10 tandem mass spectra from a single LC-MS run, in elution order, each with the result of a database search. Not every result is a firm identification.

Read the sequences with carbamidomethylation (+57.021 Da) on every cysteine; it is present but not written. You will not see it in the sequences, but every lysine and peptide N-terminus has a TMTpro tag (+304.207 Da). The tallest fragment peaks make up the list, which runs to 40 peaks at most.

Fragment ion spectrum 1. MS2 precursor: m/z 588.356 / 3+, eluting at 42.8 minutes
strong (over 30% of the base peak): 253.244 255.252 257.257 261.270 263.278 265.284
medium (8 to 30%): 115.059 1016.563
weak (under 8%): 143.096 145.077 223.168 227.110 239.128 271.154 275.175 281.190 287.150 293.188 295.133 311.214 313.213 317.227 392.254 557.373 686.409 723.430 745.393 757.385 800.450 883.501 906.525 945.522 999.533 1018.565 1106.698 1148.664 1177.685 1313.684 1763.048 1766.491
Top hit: SKTDGSQK
Confidence in the match: 85%
Other contenders: other (confidence 15%)
Chemical formula: C57[13C]21H134N14[15N]6O24
Theoretical neutral mass: 1762.0406 Da
Bond coverage: 2 of 7
Observed mass: 1762.046 Da
Assignments: 392.254 (b1); 686.409 (y7^2); 723.430 (y4); 1763.048 (precursor)

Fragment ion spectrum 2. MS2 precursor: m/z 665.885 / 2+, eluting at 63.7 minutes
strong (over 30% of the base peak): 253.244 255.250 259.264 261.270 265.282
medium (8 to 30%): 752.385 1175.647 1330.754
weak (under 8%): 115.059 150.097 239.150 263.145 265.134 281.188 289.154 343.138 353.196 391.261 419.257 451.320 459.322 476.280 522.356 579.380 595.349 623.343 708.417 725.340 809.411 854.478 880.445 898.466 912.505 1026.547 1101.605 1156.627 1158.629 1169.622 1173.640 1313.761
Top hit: NGFEGAK
Confidence in the match: 90%
Chemical formula: C47[13C]14H97N11[15N]4O17
Theoretical neutral mass: 1329.7538 Da
Bond coverage: 6 of 6
Observed mass: 1329.755 Da
Assignments: 391.261 (a1); 419.257 (b1); 451.320 (y1); 476.280 (b2); 522.356 (y2); 579.380 (y3); 595.349 (a3); 623.343 (b3); 708.417 (y4); 752.385 (b4); 809.411 (b5); 880.445 (b6); 912.505 (y6); 1330.754 (precursor)

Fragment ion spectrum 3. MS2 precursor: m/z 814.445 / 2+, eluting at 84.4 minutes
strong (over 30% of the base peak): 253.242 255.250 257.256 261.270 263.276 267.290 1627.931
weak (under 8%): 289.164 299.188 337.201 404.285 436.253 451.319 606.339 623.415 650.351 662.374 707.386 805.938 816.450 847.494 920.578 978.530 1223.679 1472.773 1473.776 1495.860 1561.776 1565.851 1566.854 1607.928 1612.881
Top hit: MVDMPANNK
Confidence in the match: 90%
Chemical formula: C57[13C]14H120N14[15N]4O20S2
Theoretical neutral mass: 1626.8719 Da
Bond coverage: 4 of 8
Observed mass: 1626.875 Da
Assignments: 436.253 (b1); 451.319 (y1); 650.351 (b3); 662.374 (y3-NH3); 805.938 (precursor-NH3^2); 847.494 (y5); 978.530 (y6)

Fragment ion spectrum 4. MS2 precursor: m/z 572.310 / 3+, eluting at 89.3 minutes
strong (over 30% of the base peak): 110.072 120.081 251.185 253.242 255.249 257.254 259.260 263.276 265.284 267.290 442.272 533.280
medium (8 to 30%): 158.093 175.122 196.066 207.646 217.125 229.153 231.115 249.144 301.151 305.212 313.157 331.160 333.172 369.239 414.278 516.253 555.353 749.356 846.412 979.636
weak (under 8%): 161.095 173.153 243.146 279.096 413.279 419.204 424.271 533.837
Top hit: HLLNSPTDPFNR
Confidence in the match: 99%
Chemical formula: C70[13C]7H120N20[15N]2O22
Theoretical neutral mass: 1713.9123 Da
Bond coverage: 6 of 11
Observed mass: 1713.908 Da
Assignments: 110.072 (imm H); 120.081 (imm F); 158.093 (y1-NH3); 175.122 (y1); 305.212 (intact tag); 414.278 (a1); 419.204 (y3-NH3); 442.272 (b1); 516.253 (y4-NH3); 533.280 (y4); 555.353 (b2); 749.356 (y6); 846.412 (y7)

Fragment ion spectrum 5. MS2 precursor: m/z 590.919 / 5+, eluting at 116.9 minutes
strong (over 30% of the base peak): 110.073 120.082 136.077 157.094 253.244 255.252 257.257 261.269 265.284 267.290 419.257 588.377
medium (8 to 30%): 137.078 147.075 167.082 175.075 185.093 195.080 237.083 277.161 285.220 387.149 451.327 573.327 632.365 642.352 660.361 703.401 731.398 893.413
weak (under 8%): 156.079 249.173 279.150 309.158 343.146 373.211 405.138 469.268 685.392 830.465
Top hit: GGPGSAVSPYPSFNPSSDVAALHK
Confidence in the match: 90%
Chemical formula: C120[13C]14H206N30[15N]4O40
Theoretical neutral mass: 2949.5482 Da
Bond coverage: 6 of 23
Observed mass: 2949.559 Da
Assignments: 110.073 (imm H); 120.082 (imm F); 136.077 (imm Y); 387.149 (internal PSSD); 419.257 (b2); 573.327 (b4); 588.377 (y2); 632.365 (a5); 642.352 (b5-H2O); 660.361 (b5); 703.401 (a6); 731.398 (b6); 830.465 (b7)

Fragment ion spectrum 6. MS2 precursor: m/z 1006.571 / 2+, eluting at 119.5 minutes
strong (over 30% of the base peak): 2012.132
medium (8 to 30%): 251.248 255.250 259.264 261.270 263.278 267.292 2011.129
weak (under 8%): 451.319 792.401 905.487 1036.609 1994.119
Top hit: ESGVDIAAGNMLVK
Confidence in the match: 90%
Chemical formula: C75[13C]14H152N18[15N]4O27S
Theoretical neutral mass: 2011.1269 Da
Bond coverage: 4 of 13
Observed mass: 2011.127 Da
Assignments: 451.319 (y1); 792.401 (b5); 905.487 (b6); 1036.609 (y7); 2012.132 (precursor)

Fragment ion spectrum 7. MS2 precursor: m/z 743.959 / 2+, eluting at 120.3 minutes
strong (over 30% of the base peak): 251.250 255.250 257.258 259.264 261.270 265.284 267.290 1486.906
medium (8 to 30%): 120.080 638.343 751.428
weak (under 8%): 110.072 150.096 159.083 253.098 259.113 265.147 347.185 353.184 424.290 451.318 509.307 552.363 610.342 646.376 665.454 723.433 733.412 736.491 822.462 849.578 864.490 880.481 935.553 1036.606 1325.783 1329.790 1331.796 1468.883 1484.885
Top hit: FGELALTK
Confidence in the match: 90%
Chemical formula: C57[13C]14H117N11[15N]4O18
Theoretical neutral mass: 1485.9052 Da
Bond coverage: 6 of 7
Observed mass: 1485.903 Da
Assignments: 120.080 (imm F); 424.290 (a1); 451.318 (y1); 509.307 (b2); 552.363 (y2); 610.342 (a3); 638.343 (b3); 665.454 (y3); 723.433 (a4); 733.412 (b4-H2O); 736.491 (y4); 751.428 (b4); 822.462 (b5); 849.578 (y5); 935.553 (b6); 1036.606 (b7); 1486.906 (precursor)

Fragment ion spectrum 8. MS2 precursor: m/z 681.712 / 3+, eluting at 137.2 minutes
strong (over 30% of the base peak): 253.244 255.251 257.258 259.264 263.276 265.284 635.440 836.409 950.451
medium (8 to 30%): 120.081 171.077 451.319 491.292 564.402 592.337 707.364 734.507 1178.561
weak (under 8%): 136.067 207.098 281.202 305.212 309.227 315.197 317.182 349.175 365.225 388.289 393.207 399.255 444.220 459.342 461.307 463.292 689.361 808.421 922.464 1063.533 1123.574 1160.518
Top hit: WTDENIDMVALK
Confidence in the match: 90%
Chemical formula: C79[13C]14H149N17[15N]4O27S
Theoretical neutral mass: 2042.1004 Da
Bond coverage: 11 of 11
Observed mass: 2042.114 Da
Assignments: 305.212 (intact tag); 451.319 (y1); 491.292 (b1); 564.402 (y2); 592.337 (b2); 635.440 (y3); 689.361 (b3-H2O); 707.364 (b3); 734.507 (y4); 836.409 (b4); 950.451 (b5); 1063.533 (b6); 1178.561 (b7)

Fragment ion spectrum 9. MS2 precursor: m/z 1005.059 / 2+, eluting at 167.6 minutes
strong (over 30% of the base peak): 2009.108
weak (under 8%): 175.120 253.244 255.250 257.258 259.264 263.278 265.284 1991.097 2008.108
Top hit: GLGTDEESILTLLTSR
Confidence in the match: 60%
Other contenders: other (confidence 40%)
Observed mass: 2008.103 Da
Assignments: 175.120 (y1); 2009.108 (precursor)

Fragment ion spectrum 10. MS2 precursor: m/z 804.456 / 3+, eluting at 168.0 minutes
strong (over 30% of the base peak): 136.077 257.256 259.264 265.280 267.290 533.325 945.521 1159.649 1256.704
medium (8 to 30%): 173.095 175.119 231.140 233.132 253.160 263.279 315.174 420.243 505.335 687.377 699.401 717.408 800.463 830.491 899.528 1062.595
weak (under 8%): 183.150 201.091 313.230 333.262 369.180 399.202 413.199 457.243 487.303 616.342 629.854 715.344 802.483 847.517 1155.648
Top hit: DLPSLDPLPPYVLAEAQLR
Confidence in the match: 99%
Chemical formula: C105[13C]7H180N24[15N]2O32
Theoretical neutral mass: 2410.3433 Da
Bond coverage: 14 of 18
Observed mass: 2410.346 Da
Assignments: 136.077 (imm Y); 175.119 (y1); 420.243 (b1); 457.243 (internal PPYV); 487.303 (y4); 505.335 (a2); 533.325 (b2); 616.342 (y5); 687.377 (y6); 699.401 (b4-H2O); 717.408 (b4); 800.463 (y7); 830.491 (b5); 899.528 (y8); 945.521 (b6); 1062.595 (y9); 1155.648 (b8); 1159.649 (y10); 1256.704 (y11)

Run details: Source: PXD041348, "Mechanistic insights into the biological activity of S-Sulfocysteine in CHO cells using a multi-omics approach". Species sampled: Cricetulus griseus. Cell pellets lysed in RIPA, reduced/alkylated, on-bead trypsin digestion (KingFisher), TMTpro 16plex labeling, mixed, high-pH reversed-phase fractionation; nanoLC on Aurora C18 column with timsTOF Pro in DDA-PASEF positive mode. Recorded for this sample: run type: fraction series; strain: CHO-K1 GS; material: cells; extract: tryptic peptides, high pH reversed-phase fraction; fraction: fraction 3. The peptides come from proteins digested with trypsin. Acquisition was done on timsTOF Pro.